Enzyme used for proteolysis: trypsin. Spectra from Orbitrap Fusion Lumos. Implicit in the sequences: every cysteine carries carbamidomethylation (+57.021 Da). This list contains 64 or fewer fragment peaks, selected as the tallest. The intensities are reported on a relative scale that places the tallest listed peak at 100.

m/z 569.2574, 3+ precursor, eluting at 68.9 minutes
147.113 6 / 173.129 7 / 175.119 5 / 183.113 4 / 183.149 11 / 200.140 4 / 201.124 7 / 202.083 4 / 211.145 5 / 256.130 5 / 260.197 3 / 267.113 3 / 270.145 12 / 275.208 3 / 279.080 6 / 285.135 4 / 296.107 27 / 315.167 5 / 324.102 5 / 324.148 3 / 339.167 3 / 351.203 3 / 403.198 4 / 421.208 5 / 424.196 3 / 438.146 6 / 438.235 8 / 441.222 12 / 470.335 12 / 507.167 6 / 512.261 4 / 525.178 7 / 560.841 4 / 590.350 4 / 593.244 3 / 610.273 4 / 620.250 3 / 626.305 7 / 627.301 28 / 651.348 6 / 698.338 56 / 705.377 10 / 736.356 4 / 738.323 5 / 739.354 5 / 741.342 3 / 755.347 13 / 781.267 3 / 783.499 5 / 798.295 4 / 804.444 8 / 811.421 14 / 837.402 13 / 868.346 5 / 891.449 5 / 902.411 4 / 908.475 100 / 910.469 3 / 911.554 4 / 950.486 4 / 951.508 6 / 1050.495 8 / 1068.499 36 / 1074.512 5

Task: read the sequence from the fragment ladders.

Precursor at m/z 569.2574 and 3+, hence neutral mass 1704.750 Da.

The y ions, taken from the C-terminus, build up from water plus a proton (19.018):
y1 175.119: +156.101 = R
y3 441.222: +266.103 = possibly E + H
y4 627.301: +186.079 = W
y5 698.338: +71.037 = A
y6 811.421: +113.083 = L/I
y7 908.475: +97.054 = P
y8 1068.499: +160.024 = C(+57.02)
From the last y ion to the whole peptide (MH+): 637.26 = a gap of unknown composition

b ladder (N-terminus first), start = proton (1.007):
b2 324.102: +323.095 = possibly C(+57.02) + Y
b3 438.146: +114.044 = N
b4 525.178: +87.032 = S
b6 798.295: +273.117 = possibly C(+57.02) + L/I, or S + W

Across the two ladders, b 525.178 to the complement of y 1068.499: 113.09 = L/I

Sequence with mass gaps: (323.095 Da)NSLCPLAW(266.103 Da)R. L = Leu or Ile.

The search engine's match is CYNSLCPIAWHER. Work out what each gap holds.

C[+57.0215]Y weighs 323.094, for the gap of 323.095.
HE weighs 266.102, for the gap of 266.103.
Its calculated mass is 1704.750 Da, and the precursor gives 1704.750.

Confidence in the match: almost certain, 99%
Matched peaks:
ion	m/z
int(SL-CO)	173.129
y(1)	175.119
int(SL-H2O)	183.113
int(PI-CO)	183.149
int(SL)	201.124
int(NS)	202.083
int(PI)	211.145
a(2)	296.107
int(NSL)	315.167
b(2)	324.102
int(WH)	324.148
y(3)-NH3	424.196
b(3)	438.146
y(3)	441.222
b(4)-H2O	507.167
b(4)	525.178
y(4)-NH3	610.273
b(5)-H2O	620.250
y(10)-NH3²⁺	626.305
y(4)	627.301
y(5)	698.338
b(6)-NH3	781.267
b(6)	798.295
y(6)	811.421
y(7)-NH3	891.449
y(7)	908.475
y(8)-H2O	1050.495
y(8)	1068.499
Likely also present: HFINNEFVDSIDKK [z=3] - y(1) 147.113, y(2) 275.208, b(2) 285.135, b(4) 512.261, y(5) 590.350, y(6) 705.377, b(6) 755.347, y(7) 804.444, b(7) 902.411